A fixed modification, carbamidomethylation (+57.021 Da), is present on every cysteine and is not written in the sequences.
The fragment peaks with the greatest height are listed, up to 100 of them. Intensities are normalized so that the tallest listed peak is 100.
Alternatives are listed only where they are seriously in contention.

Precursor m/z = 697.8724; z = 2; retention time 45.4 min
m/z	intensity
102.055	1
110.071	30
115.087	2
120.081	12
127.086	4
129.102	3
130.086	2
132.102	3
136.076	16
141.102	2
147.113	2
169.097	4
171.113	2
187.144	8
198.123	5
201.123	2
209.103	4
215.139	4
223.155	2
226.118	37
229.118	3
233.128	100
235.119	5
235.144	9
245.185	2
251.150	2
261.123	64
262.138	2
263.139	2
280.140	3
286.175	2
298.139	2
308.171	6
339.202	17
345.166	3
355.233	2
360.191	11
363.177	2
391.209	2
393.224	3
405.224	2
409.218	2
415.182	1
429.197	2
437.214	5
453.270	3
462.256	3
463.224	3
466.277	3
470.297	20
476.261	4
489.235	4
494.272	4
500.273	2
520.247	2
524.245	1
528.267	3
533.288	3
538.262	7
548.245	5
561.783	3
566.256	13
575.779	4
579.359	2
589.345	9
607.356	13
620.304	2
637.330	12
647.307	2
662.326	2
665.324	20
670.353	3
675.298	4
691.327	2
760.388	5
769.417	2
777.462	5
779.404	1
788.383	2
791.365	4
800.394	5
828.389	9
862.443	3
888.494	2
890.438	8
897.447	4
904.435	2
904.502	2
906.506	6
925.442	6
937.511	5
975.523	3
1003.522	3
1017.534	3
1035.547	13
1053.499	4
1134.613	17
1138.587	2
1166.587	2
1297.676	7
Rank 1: PYVEEGLHPQII
Estimated confidence: 99%
Next best: none close
Calculated monoisotopic mass: 1393.7242 Da; From protein: T-complex protein 1 subunit eta (CCT7, Q99832); Residues: 110-121; Species: Homo sapiens; Observed mass: 1393.730 Da; Order taken from the database: P9-Q10
What each peak is:
| m/z | ion |
|---|---|
| 132.102 | y1 |
| 245.185 | y2 |
| 470.297 | y4 |
| 607.356 | y5 |
| 777.462 | y7 |
| 906.506 | y8 |
| 1035.547 | y9 |
| 1134.613 | y10 |
| 1297.676 | y11 |
| 261.123 | b2 |
| 360.191 | b3 |
| 489.235 | b4 |
| 675.298 | b6 |
| 788.383 | b7 |
| 925.442 | b8 |
| 463.224 | b8²⁺ |
| 575.779 | b10²⁺ |
| 355.233 | y3-H2O |
| 453.270 | y4-NH3 |
| 888.494 | y8-H2O |
| 1017.534 | y9-H2O |
| 233.128 | a2 |
| 647.307 | a6 |
| 760.388 | a7 |
| 897.447 | a8 |
| 171.113 | int GL |
| 198.123 | int PQ-CO |
| 201.123 | int VE-CO |
| 223.155 | int LH-CO |
| 226.118 | int PQ |
| 229.118 | int VE |
| 235.119 | int HP |
| 235.144 | int YV-CO |
| 251.150 | int LH |
| 263.139 | int YV |
| 308.171 | int GLH |
| 339.202 | int PQI |
| 363.177 | int HPQ |
| 405.224 | int GLHP |
| 415.182 | int VEEG |
| 429.197 | int EEGL |
| 437.214 | int EGLH |
| 476.261 | int LHPQ |
| 102.055 | immonium E |
| 110.071 | immonium H |
| 136.076 | immonium Y |

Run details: Sample origin: Homo sapiens. Recorded for this sample: clinical group: histologically normal; time: adult; material: lung; extract: basic reversed-phase peptide fractionation; method: basic reversed-phase fractionation, LTQ Orbitrap Velos; fraction: 09. Fragmentation type: HCD.